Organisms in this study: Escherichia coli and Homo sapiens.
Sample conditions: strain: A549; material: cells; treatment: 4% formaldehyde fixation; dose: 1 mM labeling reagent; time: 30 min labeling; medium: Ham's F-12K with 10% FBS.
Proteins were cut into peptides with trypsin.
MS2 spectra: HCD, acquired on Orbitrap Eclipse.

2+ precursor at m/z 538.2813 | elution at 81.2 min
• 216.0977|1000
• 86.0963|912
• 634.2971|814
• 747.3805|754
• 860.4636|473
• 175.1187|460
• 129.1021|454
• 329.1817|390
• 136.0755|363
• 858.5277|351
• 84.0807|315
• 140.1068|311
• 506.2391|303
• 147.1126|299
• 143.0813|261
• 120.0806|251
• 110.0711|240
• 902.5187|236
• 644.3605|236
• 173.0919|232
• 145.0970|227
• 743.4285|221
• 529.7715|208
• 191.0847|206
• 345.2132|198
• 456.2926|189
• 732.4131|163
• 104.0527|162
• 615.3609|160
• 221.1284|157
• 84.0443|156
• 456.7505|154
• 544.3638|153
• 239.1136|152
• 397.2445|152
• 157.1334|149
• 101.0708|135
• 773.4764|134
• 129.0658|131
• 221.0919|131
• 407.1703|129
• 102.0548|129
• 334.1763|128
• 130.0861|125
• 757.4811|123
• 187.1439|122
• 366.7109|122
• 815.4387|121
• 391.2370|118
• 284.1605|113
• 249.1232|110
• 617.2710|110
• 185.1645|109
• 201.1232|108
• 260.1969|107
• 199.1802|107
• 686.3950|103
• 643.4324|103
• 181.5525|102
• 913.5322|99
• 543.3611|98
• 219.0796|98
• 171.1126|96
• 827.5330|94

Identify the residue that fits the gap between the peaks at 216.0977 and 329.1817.
For a gap of 113.0840, the match is leucine or isoleucine (L/I), with residue mass 113.0841.

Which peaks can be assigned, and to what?
175.1187 [y1 +R], 407.1703 [y3 +CE], 506.2391 [y4 +V], 634.2971 [y5 +Q], 747.3805 [y6 +L], 860.4636 [y7 +L], 216.0977 [b2 +TN], 329.1817 [b3 +L], 617.2710 [y5-NH3], 529.7715 [precursor-NH3(2+)], 84.0443 [imm E-H2O], 86.0963 [imm L/I], 101.0708 [imm Q], 102.0548 [imm E]

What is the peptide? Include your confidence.
TNLLQVCER, firm

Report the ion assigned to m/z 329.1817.
Ion: b3. m/z: 329.1817. Corresponds to the first 3 residues (TNL), charge 1+.

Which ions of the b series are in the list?
b2 and b3.

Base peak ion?
m/z 216.0977 = b2; the first 2 residues (TN), charge 1+.